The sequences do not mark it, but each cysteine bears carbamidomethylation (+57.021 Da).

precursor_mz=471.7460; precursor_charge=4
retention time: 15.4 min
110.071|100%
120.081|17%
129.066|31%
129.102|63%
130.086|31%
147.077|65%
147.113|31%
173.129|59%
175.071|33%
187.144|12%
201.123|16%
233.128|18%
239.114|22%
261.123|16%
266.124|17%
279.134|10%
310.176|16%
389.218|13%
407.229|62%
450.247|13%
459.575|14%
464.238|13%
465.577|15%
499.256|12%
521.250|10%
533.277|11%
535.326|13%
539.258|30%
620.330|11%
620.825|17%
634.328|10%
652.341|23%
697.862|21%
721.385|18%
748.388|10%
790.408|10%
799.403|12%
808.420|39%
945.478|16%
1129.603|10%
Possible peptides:
* SSLTTHQAIHSGEKPYK	firm, 99%
Monoisotopic mass: 1882.9537 Da
Matched intensity: 81%
Backbone bonds with an ion: 11 of 16
Precursor neutral mass: 1882.955 Da
Order not fixed by the main ion series: L3-T4, H6-Q7, A8-I9, G12-E13
Matched peaks:
110.071|100% <Imm-H>
120.081|17% <none>
129.066|31% <none>
129.102|63% <y1-H2O>
130.086|31% <y1-NH3>
147.077|65% <a2>
147.113|31% <y1>
173.129|59% <int(SL-CO)>
175.071|33% <b2>
187.144|12% <none>
201.123|16% <int(SL)>
233.128|18% <int(PY-CO)>
239.114|22% <int(TH)>
261.123|16% <int(PY)>
266.124|17% <int(HQ)>
279.134|10% <none>
310.176|16% <y2>
389.218|13% <y3-H2O>
407.229|62% <y3>
450.247|13% <int(HQAI)>
459.575|14% <none>
464.238|13% <y8-H2O 2+>
465.577|15% <y12 3+>
499.256|12% <y13 3+>
521.250|10% <none>
533.277|11% <none>
535.326|13% <y4>
539.258|30% <none>
620.330|11% <y11-H2O 2+>
620.825|17% <y11-NH3 2+>
634.328|10% <none>
652.341|23% <none>
697.862|21% <y12 2+>
721.385|18% <y6>
748.388|10% <y13 2+>
790.408|10% <y7-H2O>
799.403|12% <none>
808.420|39% <y7>
945.478|16% <y8>
1129.603|10% <y10>

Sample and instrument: Fragmentation technique: HCD. Sample: chemically synthesised peptides.